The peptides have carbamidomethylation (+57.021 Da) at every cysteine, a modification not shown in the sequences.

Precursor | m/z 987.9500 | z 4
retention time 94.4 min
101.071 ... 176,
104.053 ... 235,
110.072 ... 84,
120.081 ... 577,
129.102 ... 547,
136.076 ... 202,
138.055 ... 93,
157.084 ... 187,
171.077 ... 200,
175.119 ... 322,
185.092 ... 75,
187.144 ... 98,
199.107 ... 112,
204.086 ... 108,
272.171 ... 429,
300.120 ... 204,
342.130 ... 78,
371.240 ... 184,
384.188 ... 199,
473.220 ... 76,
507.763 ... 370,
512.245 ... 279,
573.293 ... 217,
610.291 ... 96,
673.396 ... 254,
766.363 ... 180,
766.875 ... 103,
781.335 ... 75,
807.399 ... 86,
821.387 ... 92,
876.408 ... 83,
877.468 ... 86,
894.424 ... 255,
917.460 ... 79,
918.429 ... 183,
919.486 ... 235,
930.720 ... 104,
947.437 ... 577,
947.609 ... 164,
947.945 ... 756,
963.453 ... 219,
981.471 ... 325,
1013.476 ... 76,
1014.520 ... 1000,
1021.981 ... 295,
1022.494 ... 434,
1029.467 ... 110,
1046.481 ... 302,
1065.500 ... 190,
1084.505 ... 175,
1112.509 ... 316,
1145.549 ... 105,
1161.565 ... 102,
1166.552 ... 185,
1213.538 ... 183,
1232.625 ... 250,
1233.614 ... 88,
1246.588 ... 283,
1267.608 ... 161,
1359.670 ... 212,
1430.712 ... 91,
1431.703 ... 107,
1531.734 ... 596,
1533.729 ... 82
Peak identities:
175.119	y1 +R
272.171	y2 +P
371.240	y3 +V
673.396	y6 +SSK
917.460	y8 +ED
1014.520	y9 +P
507.763	y9^2+
1232.625	y11 +AF
1531.734	y14 +PSD
766.363	y14^2+
1021.981	y19^2+
1065.500	y20^2+ +S
1166.552	y22^2+ +TT
1267.608	y24^2+ +SD
573.293	b5
807.399	b7 +SF
894.424	b8 +S
981.471	b9 +S
1112.509	b10 +M
1213.538	b11 +T
821.387	y15-H2O^2+
1013.476	y19-NH3^2+
876.408	b8-H2O
963.453	b9-H2O
1084.505	a10
185.092	internal SP
199.107	internal PT
300.120	internal PSD
342.130	internal PED
384.188	internal PTGQ
512.245	internal PTGQQ
101.071	Imm-Q
104.053	Imm-M
120.081	Imm-F
Match: ISRTDSFSSMTSDSDTTSPTGQQPSDAFPEDSSKVPR
Match confidence: 99%
Mods: none
Molecular formula: C162H254N46O67S
Error: +2.7 ppm
Matched intensity: 59%
Backbone bonds with an ion: 18 of 36
Protein's organism: Homo sapiens
Observed mass: 3947.771 Da

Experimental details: The sample material stems from Homo sapiens. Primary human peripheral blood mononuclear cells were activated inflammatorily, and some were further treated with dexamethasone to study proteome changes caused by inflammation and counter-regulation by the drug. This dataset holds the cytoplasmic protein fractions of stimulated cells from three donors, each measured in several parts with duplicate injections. Conditions of this sample: material: peripheral blood mononuclear cells; treatment: inflammatory stimulation; extract: cytoplasmic protein fraction; method: Q Exactive, shotgun LC-MS/MS. Protease used: trypsin. Fragmentation | HCD.